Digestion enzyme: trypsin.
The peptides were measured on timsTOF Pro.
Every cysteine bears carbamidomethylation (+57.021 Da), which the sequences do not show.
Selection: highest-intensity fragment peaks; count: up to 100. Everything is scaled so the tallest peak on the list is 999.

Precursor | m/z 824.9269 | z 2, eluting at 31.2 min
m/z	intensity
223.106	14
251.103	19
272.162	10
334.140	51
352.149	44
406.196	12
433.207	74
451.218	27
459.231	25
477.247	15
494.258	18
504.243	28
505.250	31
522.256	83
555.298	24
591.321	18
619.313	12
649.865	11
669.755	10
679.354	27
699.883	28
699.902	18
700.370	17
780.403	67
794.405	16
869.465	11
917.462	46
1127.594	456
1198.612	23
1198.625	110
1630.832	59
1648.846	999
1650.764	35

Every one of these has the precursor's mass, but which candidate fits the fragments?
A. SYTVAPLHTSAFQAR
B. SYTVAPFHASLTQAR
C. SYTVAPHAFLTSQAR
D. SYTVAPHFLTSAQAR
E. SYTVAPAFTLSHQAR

Candidate A, SYTVAPLHTSAFQAR. The b and y ions that match come to 13 for A, 8 for B, 8 for C, 8 for D and 8 for E.

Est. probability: 99%
Ions assigned: 679.354 y(6)+, 780.403 y(7)+, 917.462 y(8)+, 459.231 y(8)++, 1127.594 y(10)+, 1198.625 y(11)+, 699.883 y(13)++, 251.103 b(2)+, 352.149 b(3)+, 451.218 b(4)+, 522.256 b(5)+, 619.313 b(6)+, 869.465 b(8)+, 555.298 y(10)-H2O++, 334.140 b(3)-H2O+, 433.207 b(4)-H2O+, 504.243 b(5)-H2O+, 223.106 a(2)+, 494.258 a(5)+, 1648.846 prec+, 272.162 internal TVA